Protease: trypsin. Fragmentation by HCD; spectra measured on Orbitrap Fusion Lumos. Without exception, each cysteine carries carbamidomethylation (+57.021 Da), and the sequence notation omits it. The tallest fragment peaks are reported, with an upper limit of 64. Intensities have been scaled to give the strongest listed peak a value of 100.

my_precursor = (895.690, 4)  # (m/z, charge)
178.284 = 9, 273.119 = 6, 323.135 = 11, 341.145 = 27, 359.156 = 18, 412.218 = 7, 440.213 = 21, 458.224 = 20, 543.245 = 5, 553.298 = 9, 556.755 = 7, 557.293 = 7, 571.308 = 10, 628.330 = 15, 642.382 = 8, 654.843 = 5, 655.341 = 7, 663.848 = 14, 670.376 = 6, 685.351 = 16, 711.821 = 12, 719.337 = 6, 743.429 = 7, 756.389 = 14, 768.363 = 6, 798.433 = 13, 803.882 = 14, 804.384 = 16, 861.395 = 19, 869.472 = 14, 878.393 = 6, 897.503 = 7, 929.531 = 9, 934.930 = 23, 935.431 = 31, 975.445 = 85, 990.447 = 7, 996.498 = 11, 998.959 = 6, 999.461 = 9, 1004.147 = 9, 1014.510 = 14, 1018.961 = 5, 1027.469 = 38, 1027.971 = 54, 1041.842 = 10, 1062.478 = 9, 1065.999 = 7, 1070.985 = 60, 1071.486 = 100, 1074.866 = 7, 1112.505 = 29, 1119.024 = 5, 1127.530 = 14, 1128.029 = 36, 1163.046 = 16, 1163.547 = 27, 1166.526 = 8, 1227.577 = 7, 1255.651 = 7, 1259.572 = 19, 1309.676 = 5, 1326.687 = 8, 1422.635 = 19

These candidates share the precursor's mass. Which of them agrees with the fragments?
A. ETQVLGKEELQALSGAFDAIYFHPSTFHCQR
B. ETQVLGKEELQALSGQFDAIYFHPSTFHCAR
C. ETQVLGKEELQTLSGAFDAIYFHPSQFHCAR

Choose B, ETQVLGKEELQALSGQFDAIYFHPSTFHCAR. The counts of b and y ions that match are 14 for A, 25 for B and 9 for C.

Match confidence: 0.99
Assigned peaks: 273.119 is internal-SGQ, 341.145 is b3-H2O, 359.156 is b3, 440.213 is b4-H2O, 458.224 is b4, 543.245 is y4, 553.298 is b5-H2O, 556.755 is y9++, 571.308 is b5, 628.330 is b6, 654.843 is b12-H2O++, 655.341 is b12-NH3++, 663.848 is b12++, 711.821 is y11++, 768.363 is y12++, 803.882 is y13++, 804.384 is y13++ M+1, 861.395 is y14++, 878.393 is y7, 934.930 is y15++, 935.431 is y15++ M+1, 975.445 is y8, 990.447 is y16-NH3++, 996.498 is b9-H2O, 998.959 is y16++, 999.461 is y16++ M+1, 1014.510 is b9, 1018.961 is y17-NH3++, 1027.469 is y17++, 1027.971 is y17++ M+1, 1062.478 is y18-NH3++, 1070.985 is y18++, 1071.486 is y18++ M+1, 1112.505 is y9, 1119.024 is y19-NH3++, 1127.530 is y19++, 1128.029 is y19++ M+1, 1163.046 is y20++, 1163.547 is y20++ M+1, 1255.651 is b11, 1259.572 is y10, 1326.687 is b12, 1422.635 is y11